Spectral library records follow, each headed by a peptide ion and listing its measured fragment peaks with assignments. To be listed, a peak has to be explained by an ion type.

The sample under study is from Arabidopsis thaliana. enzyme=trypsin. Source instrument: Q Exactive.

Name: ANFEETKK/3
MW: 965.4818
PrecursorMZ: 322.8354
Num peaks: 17
120.082 98 Imm-F
129.103 100 y1-H2O+
130.087 36 y1-NH3+
147.114 49 y1+
158.093 4 a2+
169.062 15 b2-NH3+
186.089 12 b2+
188.633 5 y3++
258.182 4 y2-NH3+
275.208 9 y2+
305.163 4 a3+
308.670 17 y5-H2O++
376.257 18 y3+
487.293 20 y4-H2O+
505.303 25 y4+
616.334 15 y5-H2O+
634.346 34 y5+
Confidence: confident, 99%